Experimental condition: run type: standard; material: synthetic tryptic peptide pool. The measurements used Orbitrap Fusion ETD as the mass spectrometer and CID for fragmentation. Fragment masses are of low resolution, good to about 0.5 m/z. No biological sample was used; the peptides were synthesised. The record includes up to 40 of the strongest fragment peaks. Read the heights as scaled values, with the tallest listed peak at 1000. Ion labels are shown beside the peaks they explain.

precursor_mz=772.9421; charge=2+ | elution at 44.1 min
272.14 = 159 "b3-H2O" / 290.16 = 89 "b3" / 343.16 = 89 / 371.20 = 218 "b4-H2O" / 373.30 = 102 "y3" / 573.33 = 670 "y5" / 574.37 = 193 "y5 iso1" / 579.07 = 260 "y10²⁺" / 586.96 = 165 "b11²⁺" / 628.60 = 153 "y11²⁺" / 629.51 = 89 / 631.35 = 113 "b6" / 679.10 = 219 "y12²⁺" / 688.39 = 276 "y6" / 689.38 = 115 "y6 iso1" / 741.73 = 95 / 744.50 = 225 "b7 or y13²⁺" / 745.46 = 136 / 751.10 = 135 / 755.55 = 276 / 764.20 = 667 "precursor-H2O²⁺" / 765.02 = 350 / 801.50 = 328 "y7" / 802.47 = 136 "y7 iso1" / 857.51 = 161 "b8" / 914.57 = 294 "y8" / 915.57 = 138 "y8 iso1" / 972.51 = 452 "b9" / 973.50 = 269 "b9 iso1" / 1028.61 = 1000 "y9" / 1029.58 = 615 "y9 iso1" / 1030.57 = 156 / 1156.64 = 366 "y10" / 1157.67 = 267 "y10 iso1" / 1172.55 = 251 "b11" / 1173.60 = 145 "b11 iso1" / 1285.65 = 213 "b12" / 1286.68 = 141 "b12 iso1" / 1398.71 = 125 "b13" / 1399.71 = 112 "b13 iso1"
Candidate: GMTVKNLIDAEIIK
Est. probability: 99%
Elemental formula: C68H121N17O21S; Monoisotopic mass: 1543.8644 Da; Precursor neutral mass: 1543.870 Da